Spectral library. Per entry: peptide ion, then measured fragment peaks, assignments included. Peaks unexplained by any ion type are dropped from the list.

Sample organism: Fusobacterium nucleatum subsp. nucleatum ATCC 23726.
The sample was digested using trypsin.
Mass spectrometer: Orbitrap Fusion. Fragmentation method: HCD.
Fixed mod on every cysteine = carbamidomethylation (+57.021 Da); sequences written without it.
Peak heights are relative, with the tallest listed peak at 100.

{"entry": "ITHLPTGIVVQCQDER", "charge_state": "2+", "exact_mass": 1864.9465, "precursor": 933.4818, "ions": [[175.119,6,"y1"],[223.156,15,"int(HL-CO)"],[239.114,6,"int(TH)"],[251.151,15,"int(HL)"],[304.163,18,"y2"],[334.189,32,"b3-H2O"],[352.199,87,"b3"],[437.289,12,"a4"],[465.283,14,"b4"],[468.283,3,"int(PTGIV)"],[835.343,4,"y6"],[1033.469,8,"y8"],[1203.574,5,"y10"],[1304.615,5,"y11"],[1383.676,4,"y12-H2O"],[1384.659,7,"y12-NH3"],[1401.681,100,"y12"],[1514.770,10,"y13"]]}
Estimated confidence: 0.99

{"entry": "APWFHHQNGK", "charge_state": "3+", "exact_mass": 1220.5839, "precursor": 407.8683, "ions": [[120.082,40,"F immonium"],[129.104,100,"y1-H2O"],[130.088,43,"y1-NH3"],[141.104,53,"a2"],[147.115,74,"y1"],[159.094,90,"W immonium"],[169.099,24,"b2"],[204.138,52,"y2"],[256.148,65,"int(PW-CO)"],[266.130,39,"int(HQ)"],[275.130,38,"int(HH)"],[284.145,67,"int(PW)"],[285.140,58,"int(FH)"],[292.156,27,"y5++"],[318.182,30,"y3"],[360.685,58,"y6++"],[428.233,33,"y4-H2O"],[429.219,55,"y4-NH3"],[434.222,26,"y7++"],[446.240,34,"y4"],[471.223,26,"int(WFH)"],[518.750,27,"y8-NH3++"],[527.258,22,"y8++"],[566.283,25,"y5-NH3"],[583.306,96,"y5"],[720.366,46,"y6"]]}
Estimated confidence: 0.99

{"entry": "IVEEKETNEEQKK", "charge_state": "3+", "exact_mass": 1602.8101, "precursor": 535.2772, "ions": [[147.113,26,"y1"],[185.165,100,"a2"],[201.122,13,"int(VE-CO)"],[213.161,25,"b2"],[229.118,10,"int(VE)"],[231.099,9,"int(ET)"],[275.208,17,"y2"],[532.311,12,"y4"],[558.783,10,"y9-NH3++"],[567.298,31,"y9++"],[622.810,17,"y10-H2O++"],[631.821,18,"y10++"],[687.335,76,"y11-H2O++"],[696.337,52,"y11++"],[737.349,11,"y12-NH3++"],[745.874,57,"y12++"],[775.398,15,"y6"],[876.444,31,"y7"],[1005.490,38,"y8"]]}
Estimated confidence: 0.99